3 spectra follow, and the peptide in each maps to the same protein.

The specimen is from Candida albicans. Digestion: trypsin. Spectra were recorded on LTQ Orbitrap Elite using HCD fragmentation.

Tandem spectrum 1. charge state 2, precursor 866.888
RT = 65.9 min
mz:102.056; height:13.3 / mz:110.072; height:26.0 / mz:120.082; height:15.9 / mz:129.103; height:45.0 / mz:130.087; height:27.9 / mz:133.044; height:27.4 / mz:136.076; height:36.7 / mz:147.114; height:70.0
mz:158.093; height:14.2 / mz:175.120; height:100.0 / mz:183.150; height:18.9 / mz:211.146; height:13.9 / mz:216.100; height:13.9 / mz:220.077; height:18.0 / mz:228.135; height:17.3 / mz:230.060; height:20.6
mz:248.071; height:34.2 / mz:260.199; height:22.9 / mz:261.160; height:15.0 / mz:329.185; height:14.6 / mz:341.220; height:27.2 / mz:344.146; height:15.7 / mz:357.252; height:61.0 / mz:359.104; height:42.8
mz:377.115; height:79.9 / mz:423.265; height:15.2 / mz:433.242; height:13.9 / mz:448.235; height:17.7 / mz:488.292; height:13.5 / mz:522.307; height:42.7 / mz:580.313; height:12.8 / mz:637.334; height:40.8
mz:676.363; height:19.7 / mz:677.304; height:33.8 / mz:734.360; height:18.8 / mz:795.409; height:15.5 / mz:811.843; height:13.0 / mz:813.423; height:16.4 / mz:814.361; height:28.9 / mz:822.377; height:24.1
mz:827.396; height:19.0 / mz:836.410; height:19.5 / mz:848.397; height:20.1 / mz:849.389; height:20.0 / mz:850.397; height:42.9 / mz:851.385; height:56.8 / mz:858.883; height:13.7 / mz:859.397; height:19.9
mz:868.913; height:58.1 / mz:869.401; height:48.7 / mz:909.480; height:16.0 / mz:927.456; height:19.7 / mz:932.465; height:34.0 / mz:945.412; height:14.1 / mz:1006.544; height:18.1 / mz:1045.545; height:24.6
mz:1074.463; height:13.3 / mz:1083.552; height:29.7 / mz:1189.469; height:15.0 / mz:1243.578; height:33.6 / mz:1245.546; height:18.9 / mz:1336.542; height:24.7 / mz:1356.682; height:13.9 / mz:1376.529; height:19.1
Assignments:
ion	m/z
y1+	147.114
y2+	260.199
y3+	357.252
y4+	488.292
y6+	676.363
y7+	813.423
y8+	927.456
y10+	1083.552
y11+	1243.578
b2+	248.071
b3+	377.115
b12+	1376.529
y1-H2O+	129.103
y1-NH3+	130.087
y13-H2O++	734.360
b2-H2O+	230.060
b3-H2O+	359.104
a1+	133.044
a2+	220.077
imm(E)	102.056
imm(H)	110.072
First choice: C(cam)SELC(cam)GVNHGMMPIK
Posterior probability: 99%

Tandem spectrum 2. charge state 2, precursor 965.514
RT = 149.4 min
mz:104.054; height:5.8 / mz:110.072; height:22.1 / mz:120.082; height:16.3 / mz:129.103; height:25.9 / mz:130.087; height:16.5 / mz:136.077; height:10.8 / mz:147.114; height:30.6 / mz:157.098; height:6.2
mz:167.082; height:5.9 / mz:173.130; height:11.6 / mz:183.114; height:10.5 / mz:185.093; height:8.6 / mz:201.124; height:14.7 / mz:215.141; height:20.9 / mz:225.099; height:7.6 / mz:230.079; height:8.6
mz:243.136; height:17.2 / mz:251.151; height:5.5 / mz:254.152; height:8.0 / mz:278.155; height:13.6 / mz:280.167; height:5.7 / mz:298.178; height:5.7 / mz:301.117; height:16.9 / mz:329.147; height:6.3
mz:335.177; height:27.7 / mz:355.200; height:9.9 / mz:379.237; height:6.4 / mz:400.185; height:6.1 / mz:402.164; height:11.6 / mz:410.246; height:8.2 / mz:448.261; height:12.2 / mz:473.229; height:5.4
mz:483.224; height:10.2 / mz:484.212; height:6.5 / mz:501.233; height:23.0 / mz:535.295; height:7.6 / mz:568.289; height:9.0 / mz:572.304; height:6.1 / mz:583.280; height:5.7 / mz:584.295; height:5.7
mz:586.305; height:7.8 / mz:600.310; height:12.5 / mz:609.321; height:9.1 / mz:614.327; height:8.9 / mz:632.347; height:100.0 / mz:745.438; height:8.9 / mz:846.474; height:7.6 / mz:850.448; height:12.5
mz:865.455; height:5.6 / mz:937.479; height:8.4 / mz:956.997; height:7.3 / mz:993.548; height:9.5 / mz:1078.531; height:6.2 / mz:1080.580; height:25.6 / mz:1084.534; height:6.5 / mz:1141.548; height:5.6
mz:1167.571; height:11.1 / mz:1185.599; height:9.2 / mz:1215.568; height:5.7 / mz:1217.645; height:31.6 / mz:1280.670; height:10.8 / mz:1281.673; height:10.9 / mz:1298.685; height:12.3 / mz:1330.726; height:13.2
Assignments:
ion	m/z
y1+	147.114
y2+	278.155
y3+	335.177
y4+	448.261
y5+	535.295
y6+	632.347
y7+	745.438
y8+	846.474
y9+	993.548
y10+	1080.580
y11+	1217.645
y11++	609.321
y12+	1330.726
y16++	865.455
b2+	201.124
b5+	501.233
b8+	850.448
b9+	937.479
b11+	1185.599
b12+	1298.685
y1-H2O+	129.103
y1-NH3+	130.087
b2-H2O+	183.114
b3-H2O+	254.152
b5-H2O+	483.224
b5-NH3+	484.212
b6-NH3+	583.280
b11-H2O++	584.295
b12-H2O+	1280.670
a2+	173.130
prec-NH3++	956.997
PS-CO internal	157.098
PS-H2O internal	167.082
PS internal	185.093
TI internal	215.141
HS internal	225.099
ND internal	230.079
IH internal	251.151
IPS-H2O internal	280.167
IPS internal	298.178
AND internal	301.117
NDV internal	329.147
PSLG internal	355.200
ANDV internal	400.185
TAND internal	402.164
imm(M)	104.054
imm(H)	110.072
imm(F)	120.082
b12-H2O+ 13C	1281.673
First choice: VTANDVIHSFTIPSLGMK
Posterior probability: 99%

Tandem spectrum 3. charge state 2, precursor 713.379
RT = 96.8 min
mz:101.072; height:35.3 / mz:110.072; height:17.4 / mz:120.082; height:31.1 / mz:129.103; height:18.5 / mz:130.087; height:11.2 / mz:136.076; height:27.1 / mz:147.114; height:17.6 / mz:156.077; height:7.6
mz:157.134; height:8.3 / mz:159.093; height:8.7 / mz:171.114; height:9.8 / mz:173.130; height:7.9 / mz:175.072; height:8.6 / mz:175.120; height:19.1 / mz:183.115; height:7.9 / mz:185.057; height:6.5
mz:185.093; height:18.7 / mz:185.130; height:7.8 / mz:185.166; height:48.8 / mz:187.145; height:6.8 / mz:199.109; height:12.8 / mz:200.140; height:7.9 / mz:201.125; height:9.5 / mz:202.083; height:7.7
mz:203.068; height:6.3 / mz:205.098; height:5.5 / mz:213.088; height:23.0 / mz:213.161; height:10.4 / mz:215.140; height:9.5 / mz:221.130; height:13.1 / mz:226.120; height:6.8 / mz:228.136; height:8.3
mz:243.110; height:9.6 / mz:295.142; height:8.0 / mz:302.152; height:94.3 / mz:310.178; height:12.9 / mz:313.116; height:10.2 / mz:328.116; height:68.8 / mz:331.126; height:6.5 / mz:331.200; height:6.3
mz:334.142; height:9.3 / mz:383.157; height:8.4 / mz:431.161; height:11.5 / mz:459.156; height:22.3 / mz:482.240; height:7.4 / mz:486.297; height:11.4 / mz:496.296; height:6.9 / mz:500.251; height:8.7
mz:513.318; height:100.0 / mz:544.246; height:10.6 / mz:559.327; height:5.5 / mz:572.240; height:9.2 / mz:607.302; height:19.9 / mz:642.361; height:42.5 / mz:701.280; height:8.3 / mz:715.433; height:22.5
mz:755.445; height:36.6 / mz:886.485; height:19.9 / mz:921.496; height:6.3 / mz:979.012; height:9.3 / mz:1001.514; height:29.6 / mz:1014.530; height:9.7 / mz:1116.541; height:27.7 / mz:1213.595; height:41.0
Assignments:
ion	m/z
y1+	175.120
y5+	513.318
y6+	642.361
y7+	755.445
y8+	886.485
y9+	1001.514
y10+	1116.541
y11+	1213.595
y11++	607.302
b2+	213.161
a2+	185.166
PGA internal	226.120
PDD internal	328.116
PDDM internal	459.156
PDDML internal	572.240
PDDMLE internal	701.280
First choice: VIPDDMLEPGALR
Posterior probability: 99%

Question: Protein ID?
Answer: Cytochrome c oxidase subunit 2 (COX2, Q9B8D8).

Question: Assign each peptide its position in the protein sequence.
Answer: VIPDDMLEPGALR (136-148), VTANDVIHSFTIPSLGMK (168-185), CSELCGVNHGMMPIK (210-224).

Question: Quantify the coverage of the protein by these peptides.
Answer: They cover 18% of the protein, 46 of its 262 residues.